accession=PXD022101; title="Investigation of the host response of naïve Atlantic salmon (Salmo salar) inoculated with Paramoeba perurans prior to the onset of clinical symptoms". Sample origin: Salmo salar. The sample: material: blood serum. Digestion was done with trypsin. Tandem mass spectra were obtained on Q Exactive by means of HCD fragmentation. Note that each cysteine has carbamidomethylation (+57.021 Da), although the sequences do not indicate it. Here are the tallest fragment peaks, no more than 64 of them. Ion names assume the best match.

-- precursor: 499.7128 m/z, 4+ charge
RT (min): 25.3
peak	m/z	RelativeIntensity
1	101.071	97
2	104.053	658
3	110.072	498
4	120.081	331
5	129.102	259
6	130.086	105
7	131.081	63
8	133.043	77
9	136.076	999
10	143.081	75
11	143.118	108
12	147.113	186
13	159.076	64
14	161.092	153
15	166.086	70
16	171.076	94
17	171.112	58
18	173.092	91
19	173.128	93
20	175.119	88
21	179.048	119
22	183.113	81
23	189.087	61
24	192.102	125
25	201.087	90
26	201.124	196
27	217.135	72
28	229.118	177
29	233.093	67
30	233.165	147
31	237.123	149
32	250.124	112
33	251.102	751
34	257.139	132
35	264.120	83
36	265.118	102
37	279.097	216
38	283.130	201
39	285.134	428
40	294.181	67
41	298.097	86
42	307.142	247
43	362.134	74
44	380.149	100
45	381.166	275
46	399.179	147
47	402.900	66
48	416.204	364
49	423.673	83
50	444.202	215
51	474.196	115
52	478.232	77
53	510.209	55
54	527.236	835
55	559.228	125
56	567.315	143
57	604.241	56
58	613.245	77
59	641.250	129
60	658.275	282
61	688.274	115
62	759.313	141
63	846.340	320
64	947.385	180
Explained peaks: 101.071 immonium Q, 104.053 immonium M, 110.072 immonium H, 120.081 immonium F, 129.102 y(1)-H2O+, 130.086 y(1)-NH3+, 131.081 internal SA-CO, 133.043 immonium C(cam), 136.076 immonium Y, 147.113 y(1)+, 159.076 internal SA, 161.092 internal TS-CO, 171.076 internal TS-H2O, 173.092 internal AE-CO, 189.087 internal TS, 201.087 internal AE, 201.124 internal LD-CO, 229.118 internal LD, 237.123 internal YT-CO, 251.102 internal DY-CO, 257.139 a(2)+, 264.120 b(4)++, 265.118 internal YT, 279.097 internal DY, 285.134 b(2)+, 298.097 internal HC, 307.142 y(2)+, 381.166 b(3)-H2O+, 399.179 b(3)+, 423.673 y(7)++, 444.202 y(3)+, 474.196 y(8)++, 510.209 b(4)-NH3+, 527.236 b(4)+, 559.228 y(4)+, 604.241 y(10)-H2O++, 613.245 y(10)++, 641.250 b(5)-NH3+, 658.275 b(5)+, 688.274 y(5)+, 759.313 y(6)+, 846.340 y(7)+, 947.385 y(8)+
Likeliest peptide: HFNQMLDYTSAEN(deam)HCK - 99%
Modifications: deamidation on N13 | Formula: C84H122N24O29S2 | Theoretical neutral mass: 1994.8251 Da | Mass error: -1.5 ppm | Cleavages seen: 13 of 15 | Species: Salmo salar | Order taken from the database: H1-F2, D7-Y8